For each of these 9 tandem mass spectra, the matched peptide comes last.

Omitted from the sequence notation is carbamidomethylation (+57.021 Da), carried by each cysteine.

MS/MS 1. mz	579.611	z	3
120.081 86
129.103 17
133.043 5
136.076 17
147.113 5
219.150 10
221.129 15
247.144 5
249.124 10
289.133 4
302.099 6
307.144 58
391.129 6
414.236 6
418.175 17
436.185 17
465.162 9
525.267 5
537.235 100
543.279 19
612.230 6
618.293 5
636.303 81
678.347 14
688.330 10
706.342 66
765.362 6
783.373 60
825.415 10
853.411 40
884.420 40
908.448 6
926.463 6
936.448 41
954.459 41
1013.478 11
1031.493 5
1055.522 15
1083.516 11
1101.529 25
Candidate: KIGDEYFTFVTECK
Reliability: firm, 99%
Precursor neutral mass: 1735.811 Da; Order not shown by the fragments: K1-D4
Matched peaks:
  120.081 immonium F
  129.103 y1-H2O
  133.043 immonium C(cam)
  136.076 immonium Y
  147.113 y1
  219.150 internal FV-CO
  221.129 internal FT-CO
  247.144 internal FV
  249.124 internal FT
  289.133 y2-H2O
  302.099 internal GDE
  307.144 y2
  391.129 internal TEC
  414.236 b4
  418.175 y3-H2O
  436.185 y3
  465.162 internal GDEY
  525.267 b5-H2O
  537.235 y4
  543.279 b5
  618.293 y5-H2O
  636.303 y5
  678.347 a6
  688.330 b6-H2O
  706.342 b6
  765.362 y6-H2O
  783.373 y6
  825.415 a7
  853.411 b7
  884.420 y7
  926.463 a8
  936.448 b8-H2O
  954.459 b8
  1013.478 y8-H2O
  1031.493 y8
  1083.516 b9-H2O
  1101.529 b9

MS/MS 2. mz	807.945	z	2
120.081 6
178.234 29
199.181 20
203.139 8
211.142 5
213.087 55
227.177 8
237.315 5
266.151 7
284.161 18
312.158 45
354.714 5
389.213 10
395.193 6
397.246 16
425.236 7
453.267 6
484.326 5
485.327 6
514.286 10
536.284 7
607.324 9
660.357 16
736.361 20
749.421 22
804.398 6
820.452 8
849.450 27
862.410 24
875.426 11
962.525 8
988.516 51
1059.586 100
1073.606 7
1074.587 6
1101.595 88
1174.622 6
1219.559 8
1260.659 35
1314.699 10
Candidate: LLQSNPLLEAFGNAK
Reliability: firm, 99%
Precursor neutral mass: 1613.875 Da; Order not shown by the fragments: S4-N5, G12-K15
Matched peaks:
  120.081 immonium F
  199.181 a2
  227.177 b2
  389.213 y4
  425.236 b4-NH3
  536.284 y5
  607.324 y6
  736.361 y7
  749.421 b7-NH3
  849.450 y8
  962.525 y9
  1059.586 y10
  1260.659 y12

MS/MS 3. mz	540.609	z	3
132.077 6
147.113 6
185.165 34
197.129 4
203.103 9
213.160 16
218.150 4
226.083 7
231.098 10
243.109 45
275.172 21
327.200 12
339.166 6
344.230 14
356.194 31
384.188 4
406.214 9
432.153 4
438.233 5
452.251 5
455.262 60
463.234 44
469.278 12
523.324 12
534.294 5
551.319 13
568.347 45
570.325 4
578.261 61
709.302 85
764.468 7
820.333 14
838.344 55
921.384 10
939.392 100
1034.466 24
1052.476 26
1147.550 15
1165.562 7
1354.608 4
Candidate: VINQILTEMDGMGAK
Reliability: firm, 99%
Precursor neutral mass: 1618.805 Da; Order not shown by the fragments: V1-I2
Matched peaks:
  147.113 y1
  185.165 a2
  203.103 internal TE-CO
  213.160 b2
  218.150 y2
  231.098 internal TE
  243.109 internal NQ
  275.172 y3
  327.200 b3
  356.194 internal INQ
  406.214 y4
  438.233 b4-NH3
  455.262 b4
  463.234 y5
  469.278 internal INQI
  551.319 b5-NH3
  568.347 b5
  578.261 y6
  709.302 y7
  764.468 b7-H2O
  820.333 y8-H2O
  838.344 y8
  921.384 y9-H2O
  939.392 y9
  1034.466 y10-H2O
  1052.476 y10
  1147.550 y11-H2O
  1165.562 y11

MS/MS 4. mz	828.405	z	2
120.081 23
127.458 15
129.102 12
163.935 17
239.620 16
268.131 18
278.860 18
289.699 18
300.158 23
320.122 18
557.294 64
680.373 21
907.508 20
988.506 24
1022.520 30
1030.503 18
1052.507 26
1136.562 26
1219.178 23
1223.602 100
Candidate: SPTFSNDVQFSGITR
Reliability: good, 90%
Precursor neutral mass: 1654.795 Da; Order not shown by the fragments: S1-F4, V8-Q9, F10-R15
Matched peaks:
  120.081 immonium F
  268.131 b3-H2O
  680.373 y6
  907.508 y8
  1022.520 y9
  1136.562 y10
  1223.602 y11

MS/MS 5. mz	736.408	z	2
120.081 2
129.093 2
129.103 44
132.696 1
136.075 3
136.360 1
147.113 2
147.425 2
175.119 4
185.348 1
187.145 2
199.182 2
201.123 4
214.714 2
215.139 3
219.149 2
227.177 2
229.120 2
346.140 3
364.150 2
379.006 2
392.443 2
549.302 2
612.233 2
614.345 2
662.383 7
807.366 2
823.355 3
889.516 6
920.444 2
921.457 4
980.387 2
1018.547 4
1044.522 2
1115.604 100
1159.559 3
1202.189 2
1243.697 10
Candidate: DLKPENILLSSSR
Reliability: firm, 99%
Precursor neutral mass: 1470.801 Da; Order not shown by the fragments: D1-L2, N6-I7, L9-S12
Matched peaks:
  175.119 y1
  199.182 internal IL-CO
  201.123 a2
  227.177 internal IL
  229.120 b2
  549.302 y5
  662.383 y6
  889.516 y8
  1018.547 y9
  1115.604 y10
  1243.697 y11

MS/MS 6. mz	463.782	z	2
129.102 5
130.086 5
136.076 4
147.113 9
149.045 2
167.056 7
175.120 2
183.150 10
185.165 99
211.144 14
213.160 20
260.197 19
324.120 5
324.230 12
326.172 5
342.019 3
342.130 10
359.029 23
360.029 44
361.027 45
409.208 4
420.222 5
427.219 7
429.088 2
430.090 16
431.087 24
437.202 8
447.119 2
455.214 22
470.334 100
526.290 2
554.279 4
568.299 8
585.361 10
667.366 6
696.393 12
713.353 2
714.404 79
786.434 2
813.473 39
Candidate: LVEDPLIK
Reliability: firm, 99%
Precursor neutral mass: 925.549 Da; Order not shown by the fragments: none
Matched peaks:
  129.102 y1-H2O
  130.086 y1-NH3
  147.113 y1
  183.150 internal PL-CO
  185.165 a2
  211.144 internal PL
  213.160 b2
  260.197 y2
  324.120 internal EDP-H2O
  324.230 internal PLI
  326.172 internal DPL
  342.130 internal EDP
  455.214 internal EDPL
  470.334 y4
  526.290 a5
  554.279 b5
  585.361 y5
  667.366 b6
  696.393 y6-H2O
  714.404 y6
  813.473 y7

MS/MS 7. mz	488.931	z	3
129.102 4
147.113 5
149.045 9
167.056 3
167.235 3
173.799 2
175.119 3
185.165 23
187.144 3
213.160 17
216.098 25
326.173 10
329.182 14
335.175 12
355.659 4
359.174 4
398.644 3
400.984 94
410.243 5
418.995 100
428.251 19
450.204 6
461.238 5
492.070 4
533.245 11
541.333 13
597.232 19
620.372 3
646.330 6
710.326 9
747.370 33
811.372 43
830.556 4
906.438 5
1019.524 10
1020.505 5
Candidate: IVSQLLTLM[Oxidation]DGMK
Reliability: firm, 99%
Precursor neutral mass: 1463.771 Da; Order not shown by the fragments: I1-V2, S3-Q4, G11-M12
Matched peaks:
  129.102 y1-H2O
  147.113 y1
  185.165 a2
  213.160 b2
  329.182 internal SQL
  335.175 y3
  355.659 y6++
  410.243 b4-H2O
  428.251 b4
  450.204 y4
  541.333 b5
  597.232 y5
  710.326 y6
  747.370 y7-CH4SO
  811.372 y7
  906.438 y8-H2O
  1019.524 y9-H2O
  1020.505 y9-NH3

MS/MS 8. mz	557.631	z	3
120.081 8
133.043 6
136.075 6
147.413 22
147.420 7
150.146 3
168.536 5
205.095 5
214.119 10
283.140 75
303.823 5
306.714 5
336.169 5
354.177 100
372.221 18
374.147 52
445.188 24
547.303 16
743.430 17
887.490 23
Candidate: FGYVFAVSGPVVTAEK
Reliability: good, 90%
Precursor neutral mass: 1669.871 Da; Order not shown by the fragments: F1-G2, Y3-V7, S8-G9, P10-V11, V12-K16
Matched peaks:
  120.081 immonium F
  136.075 immonium Y
  205.095 b2
  372.221 y7++
  547.303 y5
  743.430 y7
  887.490 y9

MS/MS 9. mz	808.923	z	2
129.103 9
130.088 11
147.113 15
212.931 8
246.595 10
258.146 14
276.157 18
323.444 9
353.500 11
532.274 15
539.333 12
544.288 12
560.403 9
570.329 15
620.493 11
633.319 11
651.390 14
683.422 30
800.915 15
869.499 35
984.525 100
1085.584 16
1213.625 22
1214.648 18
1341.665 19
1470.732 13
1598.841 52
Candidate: RVNLSIWDTAGQEK
Reliability: firm, 99%
Precursor neutral mass: 1615.831 Da; Order not shown by the fragments: R1-S5, A10-G11
Matched peaks:
  129.103 y1-H2O
  130.088 y1-NH3
  147.113 y1
  258.146 y2-H2O
  276.157 y2
  532.274 y5
  570.329 b5
  633.319 y6
  683.422 b6
  869.499 b7
  984.525 b8
  1085.584 b9
  1213.625 b11
  1341.665 b12
  1470.732 b13

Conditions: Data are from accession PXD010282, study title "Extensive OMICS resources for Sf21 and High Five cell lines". Species in the dataset: Spodoptera frugiperda and Trichoplusia ni. The peptides come from proteins digested with trypsin. Fragments with a clear isotope pattern were recalculated as singly charged ions.